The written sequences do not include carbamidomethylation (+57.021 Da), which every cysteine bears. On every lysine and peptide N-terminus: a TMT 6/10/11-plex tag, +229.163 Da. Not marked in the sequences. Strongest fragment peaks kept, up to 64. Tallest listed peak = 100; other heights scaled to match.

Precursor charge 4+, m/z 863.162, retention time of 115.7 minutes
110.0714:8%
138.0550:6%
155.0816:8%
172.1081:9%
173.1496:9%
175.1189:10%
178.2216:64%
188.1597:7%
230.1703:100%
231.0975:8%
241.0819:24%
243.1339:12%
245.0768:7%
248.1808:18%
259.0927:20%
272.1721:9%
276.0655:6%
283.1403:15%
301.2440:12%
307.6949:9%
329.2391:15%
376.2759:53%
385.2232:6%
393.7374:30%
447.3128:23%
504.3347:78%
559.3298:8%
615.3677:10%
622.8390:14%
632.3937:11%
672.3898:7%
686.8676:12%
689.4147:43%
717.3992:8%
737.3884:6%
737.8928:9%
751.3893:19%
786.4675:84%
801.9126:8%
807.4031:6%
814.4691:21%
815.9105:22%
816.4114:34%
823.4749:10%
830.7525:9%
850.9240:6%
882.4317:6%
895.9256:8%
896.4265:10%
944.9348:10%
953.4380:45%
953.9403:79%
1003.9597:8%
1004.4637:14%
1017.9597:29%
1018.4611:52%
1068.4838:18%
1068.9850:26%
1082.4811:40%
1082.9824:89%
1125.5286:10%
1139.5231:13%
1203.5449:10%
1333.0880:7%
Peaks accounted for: 230.1703 -> tag ion | 1082.9824 -> b16++ iso1 | 786.4675 -> y6 | 953.9403 -> b14++ iso1 | 504.3347 -> y3 | 376.2759 -> y1 | 1018.4611 -> b15++ iso1 | 953.4380 -> b14++ | 689.4147 -> y5 | 1082.4811 -> b16++ | 816.4114 -> b12++ iso1 | 393.7374 -> y6++ | 1017.9597 -> b15++ | 241.0819 -> internal EE-H2O | 447.3128 -> y2 | 815.9105 -> b12++ | 259.0927 -> internal EE | 751.3893 -> b11++ | 329.2391 -> b1 | 283.1403 -> internal PGQ | 622.8390 -> b9++ | 243.1339 -> internal EL | 686.8676 -> b10++ | 301.2440 -> a1 | 632.3937 -> y4 | 615.3677 -> y4-NH3 | 896.4265 -> b13++ iso1 | 1203.5449 -> b18++ | 944.9348 -> b14-NH3++ | 155.0816 -> internal PG | 895.9256 -> b13++ | 231.0975 -> internal TE | 559.3298 -> b3 | 717.3992 -> b5 | 245.0768 -> internal DE | 672.3898 -> y5-NH3 | 276.0655 -> internal CD | 807.4031 -> b12-NH3++ | 385.2232 -> y6-NH3++
Top hit: VTEGTIREEQEECDEELEEEPGQGAK
Confidence in the match: 99%
Molecular formula: C136[13C]8H231N35[15N]2O58S
Calculated mass: 3448.6193 Da
Cleavages seen: 18 of 25
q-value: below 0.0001
Protein's organism: Mus musculus
Measured neutral mass: 3448.619 Da
Order not fixed by the main ion series: T2-E3, G4-T5, I6-E9, L17-E18

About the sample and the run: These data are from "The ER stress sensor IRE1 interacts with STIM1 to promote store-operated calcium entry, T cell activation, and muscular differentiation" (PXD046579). The sample was sourced from Mus musculus. Protease used: trypsin. Spectra were recorded on Orbitrap Fusion Lumos using HCD fragmentation.